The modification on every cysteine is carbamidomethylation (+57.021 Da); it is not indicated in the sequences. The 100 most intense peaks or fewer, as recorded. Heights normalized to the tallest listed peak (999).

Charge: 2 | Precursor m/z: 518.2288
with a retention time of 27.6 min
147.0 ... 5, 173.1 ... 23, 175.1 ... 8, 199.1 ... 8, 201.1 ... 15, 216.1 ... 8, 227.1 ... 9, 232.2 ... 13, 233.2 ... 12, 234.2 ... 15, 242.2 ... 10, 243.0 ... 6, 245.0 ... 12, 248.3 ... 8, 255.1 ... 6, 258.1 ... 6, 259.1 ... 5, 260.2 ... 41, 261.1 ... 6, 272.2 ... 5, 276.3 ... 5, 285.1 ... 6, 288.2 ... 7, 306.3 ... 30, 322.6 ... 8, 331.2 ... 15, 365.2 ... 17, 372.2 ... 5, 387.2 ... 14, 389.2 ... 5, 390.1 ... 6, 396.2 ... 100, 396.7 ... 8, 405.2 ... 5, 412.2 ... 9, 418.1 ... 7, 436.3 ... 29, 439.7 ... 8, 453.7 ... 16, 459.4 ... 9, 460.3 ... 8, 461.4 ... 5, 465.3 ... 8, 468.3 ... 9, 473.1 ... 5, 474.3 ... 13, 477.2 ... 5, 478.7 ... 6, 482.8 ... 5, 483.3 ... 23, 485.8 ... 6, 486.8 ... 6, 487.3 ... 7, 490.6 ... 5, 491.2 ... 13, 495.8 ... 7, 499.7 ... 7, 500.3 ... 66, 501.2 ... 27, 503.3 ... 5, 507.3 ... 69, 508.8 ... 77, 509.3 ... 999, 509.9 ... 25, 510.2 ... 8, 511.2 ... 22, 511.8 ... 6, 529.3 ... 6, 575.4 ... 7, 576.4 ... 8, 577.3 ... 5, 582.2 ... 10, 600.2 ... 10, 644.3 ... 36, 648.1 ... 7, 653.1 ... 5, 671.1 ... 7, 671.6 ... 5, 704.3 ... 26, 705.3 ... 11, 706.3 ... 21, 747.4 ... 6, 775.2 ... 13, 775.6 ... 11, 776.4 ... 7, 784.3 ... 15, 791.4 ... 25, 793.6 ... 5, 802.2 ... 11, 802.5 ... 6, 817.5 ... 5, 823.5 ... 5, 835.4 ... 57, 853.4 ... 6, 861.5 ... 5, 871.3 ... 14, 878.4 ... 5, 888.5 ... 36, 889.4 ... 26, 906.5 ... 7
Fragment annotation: 509.3 is prec-H2O++; 396.2 is y7++; 507.3 is y5+; 644.3 is y6+; 888.5 is y8-H2O+; 436.3 is y4+; 791.4 is y7+; 511.2 is b4-H2O+
Possible peptides:
1. EDFHAAMSK (0.99)
PTMs: none | Molecular formula: C44H66N12O15S | Calculated monoisotopic mass: 1034.4491 Da | Precursor error: -5.9 ppm | Explained intensity: 55% | Bonds covered: 4 of 8 | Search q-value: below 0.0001 | Protein: EF-hand domain-containing protein (AB1Y20_002541, A0AB34JC44) | Location: 47-55 | Residues the ladder does not order: E1-D2, A6-K9

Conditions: In terms of species, the sample is from Prymnesium parvum. Conditions of this sample: strain: 12B1; material: lyophilized cell pellet; extract: tryptic peptides (urea/SDS lysate). Proteins were proteolysed with trypsin. Peptides were fragmented with CID and the spectra were recorded on Orbitrap Fusion. The fragment scans are low resolution (about ±0.5 m/z).